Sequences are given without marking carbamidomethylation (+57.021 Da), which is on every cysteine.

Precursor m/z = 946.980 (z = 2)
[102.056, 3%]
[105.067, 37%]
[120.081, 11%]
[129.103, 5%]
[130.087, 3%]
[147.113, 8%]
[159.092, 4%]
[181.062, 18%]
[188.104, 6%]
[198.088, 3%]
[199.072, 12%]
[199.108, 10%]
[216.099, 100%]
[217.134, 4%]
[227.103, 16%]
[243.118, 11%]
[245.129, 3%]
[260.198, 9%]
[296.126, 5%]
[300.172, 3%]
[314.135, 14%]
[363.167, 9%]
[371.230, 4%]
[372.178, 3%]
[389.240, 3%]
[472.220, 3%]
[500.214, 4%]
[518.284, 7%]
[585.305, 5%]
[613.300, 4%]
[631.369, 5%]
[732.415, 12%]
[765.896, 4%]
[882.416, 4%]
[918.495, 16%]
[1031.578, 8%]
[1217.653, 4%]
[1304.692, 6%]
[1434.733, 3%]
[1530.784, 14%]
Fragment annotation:
- 147.11: y1 +K
- 260.20: y2 +L
- 389.24: y3 +E
- 518.28: y4 +E
- 631.37: y5 +I
- 732.42: y6 +T
- 918.50: y7 +W
- 1031.58: y8 +L
- 1217.65: y9 +W
- 1304.69: y10 +S
- 1530.78: y12 +PE
- 765.90: y12++
- 216.10: b2 +SQ
- 363.17: b3 +F
- 129.10: y1-H2O
- 130.09: y1-NH3
- 371.23: y3-H2O
- 198.09: b2-H2O
- 199.07: b2-NH3
- 188.10: a2
- 199.11: int PE-CO
- 217.13: int FP-CO
- 227.10: int PE
- 245.13: int FP
- 296.13: int PES-H2O
- 300.17: int WL
- 314.14: int PES
- 372.18: int IEE
- 500.21: int PESW
- 613.30: int PESWL
- 102.06: Imm-E
- 120.08: Imm-F
- 159.09: Imm-W
Top hit: SQFPESWLWTIEELK, 0.99
Molecular formula: C90H129N19O26; Backbone bonds with an ion: 12 of 14; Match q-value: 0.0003; Source protein: Complement C3 (C3, A0A9L0RG95); Location: 838-852; Protein's organism: Equus caballus; Measured neutral mass: 1891.945 Da

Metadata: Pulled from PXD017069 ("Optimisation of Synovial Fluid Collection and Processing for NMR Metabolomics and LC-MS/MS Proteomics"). Source organism: Equus caballus. Sample conditions: material: synovial fluid; digestion: Lys-C then trypsin. Digested with trypsin. The instrument in this experiment was Q Exactive.